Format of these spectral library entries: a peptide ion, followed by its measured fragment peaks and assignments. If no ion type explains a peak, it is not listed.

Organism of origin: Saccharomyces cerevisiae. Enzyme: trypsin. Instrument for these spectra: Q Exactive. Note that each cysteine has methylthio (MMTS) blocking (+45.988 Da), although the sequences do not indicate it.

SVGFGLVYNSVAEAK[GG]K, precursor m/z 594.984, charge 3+
129.102|0.065 <y1-H2O>
136.075|0.339 <imm. Y>
147.112|0.123 <y1>
159.112|1.000 <a2>
187.107|0.263 <b2>
244.129|0.061 <b3>
262.118|0.164 <internal GFG>
375.200|0.047 <internal GFGL>
389.250|0.122 <y2>
460.283|0.194 <y3>
543.291|0.059 <b6-H2O>
589.331|0.173 <y4>
642.352|0.047 <b7-H2O>
660.364|0.471 <b7>
759.442|0.056 <y6>
846.459|0.129 <y7>
960.492|0.162 <y8>
1123.561|0.259 <b11>
1222.639|0.122 <y10>
Estimated probability: 90%

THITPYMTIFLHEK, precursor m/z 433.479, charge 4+
120.081|0.684 <imm. F>
129.103|0.279 <y1-H2O>
130.086|0.286 <y1-NH3>
136.076|1.000 <imm. Y>
147.113|0.310 <y1>
239.113|0.500 <b2>
258.145|0.076 <y2-H2O>
352.198|0.339 <b3>
380.193|0.142 <internal LHE>
413.212|0.361 <y3>
435.234|0.168 <b4-H2O>
453.245|0.589 <b4>
526.297|0.266 <y4>
550.298|0.213 <b5>
673.365|0.812 <y5>
713.361|0.167 <b6>
786.452|0.264 <y6>
887.497|0.203 <y7>
Estimated probability: 99%

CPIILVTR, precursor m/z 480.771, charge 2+
70.066|0.693 <imm. P>
72.081|0.067 <imm. V>
86.097|0.764 <imm. L/I>
122.009|0.026 <a1>
175.118|0.142 <y1>
183.149|0.276 <internal PI-CO>
199.180|0.062 <internal II-CO>
201.123|0.020 <internal VT>
211.143|0.193 <internal PI>
219.062|0.284 <a2>
227.175|0.059 <internal II>
247.056|0.260 <b2>
259.139|0.086 <y2-NH3>
276.167|0.060 <y2>
324.226|0.068 <internal PII>
332.147|0.017 <a3>
358.208|0.018 <y3-NH3>
360.139|0.190 <b3>
375.234|0.221 <y3>
406.272|0.095 <y7++>
471.294|0.017 <y4-NH3>
473.222|0.053 <b4>
488.317|0.672 <y4>
601.401|1.000 <y5>
714.484|0.463 <y6>
811.542|0.047 <y7>
Estimated probability: 99%

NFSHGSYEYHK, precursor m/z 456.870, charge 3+
102.055|0.212 <imm. E>
110.071|1.000 <imm. H>
120.081|0.485 <imm. F>
129.102|0.296 <y1-H2O>
130.086|0.176 <y1-NH3>
136.075|0.864 <imm. Y>
147.112|0.244 <y1>
167.092|0.052 <internal HG-CO>
195.087|0.082 <internal HG>
197.103|0.053 <internal SH-CO>
224.121|0.064 <y3++>
225.097|0.251 <internal SH>
234.123|0.258 <a2>
266.160|0.181 <y2-H2O>
282.118|0.069 <internal SHG>
284.170|0.264 <y2>
301.128|0.256 <internal YH>
429.225|0.053 <y3-H2O>
430.169|0.084 <internal EYH>
447.234|0.258 <y3>
501.724|0.056 <y8-H2O++>
510.729|0.165 <y8++>
526.204|0.068 <b5-NH3>
554.242|0.093 <y9++>
558.265|0.145 <y4-H2O>
576.274|0.178 <y4>
739.339|0.071 <y5>
865.379|0.053 <y7-H2O>
883.390|0.247 <y7>
Estimated probability: 99%

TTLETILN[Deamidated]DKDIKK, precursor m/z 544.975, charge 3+
129.102|1.000 <y1-H2O>
130.086|0.958 <y1-NH3>
147.112|0.594 <y1>
175.106|0.519 <a2>
185.092|0.303 <b2-H2O>
203.102|0.380 <b2>
275.207|0.128 <y2>
298.175|0.215 <b3-H2O>
326.170|0.310 <internal TLE-H2O>
344.181|0.296 <internal TLE>
373.723|0.080 <y6++>
388.293|0.083 <y3>
594.844|0.074 <y10++>
631.417|0.104 <y5>
659.362|0.158 <b6>
715.906|0.072 <y12++>
746.442|0.301 <y6>
861.467|0.572 <y7>
974.549|0.527 <y8>
1188.683|0.071 <y10>
Estimated probability: 99%

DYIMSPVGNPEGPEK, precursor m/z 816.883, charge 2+
129.102|0.299 <y1-H2O>
136.075|0.275 <imm. Y>
147.112|0.065 <y1>
251.101|0.476 <a2>
279.096|0.945 <b2>
392.180|0.536 <b3>
430.229|0.136 <y4>
656.320|0.614 <y6>
827.388|0.316 <y8>
926.451|0.078 <y9>
1023.511|1.000 <y10>
1110.539|0.562 <y11>
1241.578|0.339 <y12>
Estimated probability: 99%